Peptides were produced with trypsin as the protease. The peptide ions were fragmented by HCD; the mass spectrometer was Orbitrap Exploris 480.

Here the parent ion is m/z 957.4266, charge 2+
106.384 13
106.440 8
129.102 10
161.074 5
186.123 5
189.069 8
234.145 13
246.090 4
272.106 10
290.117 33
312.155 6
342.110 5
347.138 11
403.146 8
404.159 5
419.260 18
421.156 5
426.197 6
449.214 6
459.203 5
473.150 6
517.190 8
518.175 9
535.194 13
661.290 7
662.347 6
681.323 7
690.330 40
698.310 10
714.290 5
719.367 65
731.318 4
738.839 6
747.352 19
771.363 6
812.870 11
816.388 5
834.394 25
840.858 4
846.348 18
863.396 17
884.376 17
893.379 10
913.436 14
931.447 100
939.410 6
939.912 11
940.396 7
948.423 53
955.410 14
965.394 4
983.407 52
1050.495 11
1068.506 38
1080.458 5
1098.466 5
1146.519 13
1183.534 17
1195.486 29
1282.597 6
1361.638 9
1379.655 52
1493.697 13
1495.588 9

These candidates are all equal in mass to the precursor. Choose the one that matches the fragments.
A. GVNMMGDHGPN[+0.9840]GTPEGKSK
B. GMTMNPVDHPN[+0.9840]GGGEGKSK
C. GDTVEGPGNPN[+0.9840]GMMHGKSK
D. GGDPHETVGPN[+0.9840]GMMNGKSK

B: GMTMNPVDHPN[+0.9840]GGGEGKSK. b and y ion matches: 5 for A, 27 for B, 5 for C and 5 for D.

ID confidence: 0.99
Peak labels: {"129.10": "y1-H2O", "161.07": "a2", "186.12": "internal GK", "189.07": "b2", "234.15": "y2", "246.09": "internal MN", "272.11": "b3-H2O", "290.12": "b3", "312.16": "internal PVD", "347.14": "internal TMN", "403.15": "b4-H2O", "419.26": "y4", "421.16": "b4", "426.20": "internal NPVD", "449.21": "internal PVDH", "517.19": "b5-H2O", "518.18": "b5-NH3", "535.19": "b5", "661.29": "internal PVDHPN[+0.9840]", "662.35": "y7", "681.32": "y14-H2O 2+", "690.33": "y14 2+", "714.29": "b7-NH3", "719.37": "y8", "731.32": "b7", "738.84": "y15-NH3 2+", "747.35": "y15 2+", "812.87": "y16 2+", "816.39": "y9-H2O", "834.39": "y9", "840.86": "b17 2+", "846.35": "b8", "863.40": "y17 2+", "884.38": "b18 2+", "913.44": "y10-H2O", "931.45": "y10", "948.42": "parent-H2O 2+", "955.41": "a9", "965.39": "b9-H2O", "983.41": "b9", "1050.50": "y11-H2O", "1068.51": "y11", "1080.46": "b10", "1183.53": "y12", "1195.49": "b11", "1282.60": "y13", "1361.64": "y14-H2O", "1379.66": "y14", "1493.70": "y15", "1495.59": "b15"}